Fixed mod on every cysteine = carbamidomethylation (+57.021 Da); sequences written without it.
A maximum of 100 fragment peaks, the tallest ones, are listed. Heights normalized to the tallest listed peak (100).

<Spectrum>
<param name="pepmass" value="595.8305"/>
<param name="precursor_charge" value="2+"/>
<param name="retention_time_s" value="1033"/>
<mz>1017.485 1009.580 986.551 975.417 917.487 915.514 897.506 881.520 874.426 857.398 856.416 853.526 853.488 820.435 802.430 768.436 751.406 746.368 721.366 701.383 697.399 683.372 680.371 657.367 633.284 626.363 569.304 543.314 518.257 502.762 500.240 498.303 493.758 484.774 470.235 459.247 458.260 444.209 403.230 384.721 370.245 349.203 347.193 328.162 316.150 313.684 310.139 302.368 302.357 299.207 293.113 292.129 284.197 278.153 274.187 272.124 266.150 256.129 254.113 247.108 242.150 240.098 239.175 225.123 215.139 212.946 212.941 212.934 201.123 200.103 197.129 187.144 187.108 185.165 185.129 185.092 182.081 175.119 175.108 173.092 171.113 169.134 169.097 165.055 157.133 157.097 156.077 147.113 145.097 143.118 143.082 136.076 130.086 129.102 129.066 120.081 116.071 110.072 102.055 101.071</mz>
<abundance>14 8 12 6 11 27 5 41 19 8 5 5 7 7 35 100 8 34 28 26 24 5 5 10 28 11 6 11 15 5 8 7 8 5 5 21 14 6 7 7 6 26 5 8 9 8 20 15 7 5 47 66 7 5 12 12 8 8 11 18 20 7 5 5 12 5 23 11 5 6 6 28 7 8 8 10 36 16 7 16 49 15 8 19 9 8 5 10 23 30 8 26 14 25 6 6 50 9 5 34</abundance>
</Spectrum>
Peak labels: 182.081 y1, 310.139 y2, 299.207 b3, 370.245 b4, 498.303 b5, 626.363 b6, 313.684 b6++, 697.399 b7, 349.203 b7++, 768.436 b8, 384.721 b8++, 881.520 b9, 1009.580 b10, 292.129 y2-H2O, 293.113 y2-NH3, 680.371 b7-NH3, 751.406 b8-NH3, 853.526 a9, 242.150 internal-AVA, 328.162 internal-AQQ, 101.071 immonium Q, 136.076 immonium Y
Ranked matches:
1. KAVAQQAAIQY: very high, 99%
Mods: none
Elemental formula: C53H87N15O16
Calculated monoisotopic mass: 1189.6455 Da
Mass error: +0.8 ppm
Intensity explained: 34%
Cleavages seen: 8 of 10
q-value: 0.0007
Termini: one end was not made by the enzyme

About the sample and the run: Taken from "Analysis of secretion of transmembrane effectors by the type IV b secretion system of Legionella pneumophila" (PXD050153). The biological material was derived from Legionella pneumophila. Cleavage enzyme: trypsin. These are HCD spectra acquired on Q Exactive.